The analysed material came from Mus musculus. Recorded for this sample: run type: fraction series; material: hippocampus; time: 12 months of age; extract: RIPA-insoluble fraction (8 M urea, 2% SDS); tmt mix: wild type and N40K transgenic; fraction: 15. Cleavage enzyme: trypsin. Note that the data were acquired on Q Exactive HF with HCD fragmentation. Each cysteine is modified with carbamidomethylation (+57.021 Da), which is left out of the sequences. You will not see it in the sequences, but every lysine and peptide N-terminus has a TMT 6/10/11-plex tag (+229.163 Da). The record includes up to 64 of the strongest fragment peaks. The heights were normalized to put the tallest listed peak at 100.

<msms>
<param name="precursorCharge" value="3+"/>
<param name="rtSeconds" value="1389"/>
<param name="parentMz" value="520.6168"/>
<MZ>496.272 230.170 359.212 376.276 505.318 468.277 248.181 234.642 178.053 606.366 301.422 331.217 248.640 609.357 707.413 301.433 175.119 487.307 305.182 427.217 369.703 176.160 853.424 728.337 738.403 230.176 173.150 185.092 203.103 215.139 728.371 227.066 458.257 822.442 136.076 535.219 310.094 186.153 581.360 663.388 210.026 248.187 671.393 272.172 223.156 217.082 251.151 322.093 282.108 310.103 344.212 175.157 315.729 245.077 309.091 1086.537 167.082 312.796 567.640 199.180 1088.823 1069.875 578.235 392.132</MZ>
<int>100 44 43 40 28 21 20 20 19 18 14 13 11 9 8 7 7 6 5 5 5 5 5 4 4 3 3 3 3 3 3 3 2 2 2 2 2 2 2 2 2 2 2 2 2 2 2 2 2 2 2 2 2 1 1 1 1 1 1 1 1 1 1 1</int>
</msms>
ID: EHLEDTTEK (confidence 99%)
PTMs: only the fixed ones
Molecular formula: C61[13C]8H112N14[15N]2O24
Mass error: +2.6 ppm
Matched intensity: 72%
Bonds covered: 8 of 8
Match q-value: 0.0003
Neutral mass: 1558.829 Da
Interpreted peaks:
m/z 185.092: int. TT-18
m/z 203.103: int. TT
m/z 217.082: int. DT
m/z 223.156: int. HL-28
m/z 227.066: int. ED-18
m/z 230.170: tag ion
m/z 245.077: int. ED
m/z 248.640: b2^2
m/z 251.151: int. HL
m/z 305.182: b3^2
m/z 331.217: a1
m/z 359.212: b1
m/z 369.703: b4^2
m/z 376.276: y1
m/z 427.217: b5^2
m/z 468.277: a2
m/z 487.307: y2-18
m/z 496.272: b2
m/z 505.318: y2
m/z 581.360: a3
m/z 606.366: y3
m/z 609.357: b3
m/z 707.413: y4
m/z 738.403: b4
m/z 822.442: y5
m/z 853.424: b5